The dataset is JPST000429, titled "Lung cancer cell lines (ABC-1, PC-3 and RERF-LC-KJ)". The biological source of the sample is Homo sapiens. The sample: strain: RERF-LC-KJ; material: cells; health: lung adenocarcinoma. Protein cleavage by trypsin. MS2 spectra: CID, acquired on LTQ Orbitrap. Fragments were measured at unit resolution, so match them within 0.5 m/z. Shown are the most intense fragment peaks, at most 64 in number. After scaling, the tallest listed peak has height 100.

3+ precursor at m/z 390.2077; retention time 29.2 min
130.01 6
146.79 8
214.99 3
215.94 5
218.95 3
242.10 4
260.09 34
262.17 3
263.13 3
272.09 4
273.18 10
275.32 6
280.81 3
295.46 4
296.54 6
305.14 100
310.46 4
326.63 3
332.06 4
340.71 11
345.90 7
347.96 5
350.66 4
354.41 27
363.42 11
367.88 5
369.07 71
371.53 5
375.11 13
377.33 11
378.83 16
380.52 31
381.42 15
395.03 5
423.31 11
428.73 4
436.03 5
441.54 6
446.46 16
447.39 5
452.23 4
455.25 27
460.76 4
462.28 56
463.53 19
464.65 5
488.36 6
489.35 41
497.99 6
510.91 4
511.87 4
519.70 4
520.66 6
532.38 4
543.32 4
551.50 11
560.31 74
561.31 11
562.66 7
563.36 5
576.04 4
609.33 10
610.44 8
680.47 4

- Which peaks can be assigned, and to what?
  [(260.09, "y2"), (375.11, "y3"), (489.35, "y4"), (560.31, "y5"), (354.41, "y6++"), (462.28, "b4"), (609.33, "b5"), (305.14, "b5++"), (680.47, "b6"), (340.71, "b6++"), (455.25, "b8++"), (446.46, "b8-H2O++"), (561.31, "y5 13C")]

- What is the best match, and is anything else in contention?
  KGLYM(ox)ANDLK
Confidence: 99%

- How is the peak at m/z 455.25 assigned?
  m/z 455.25 = b8++; the first 8 residues (KGLYMAND), charge 2+.

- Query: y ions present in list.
  y2, y3, y4, y5 and y6.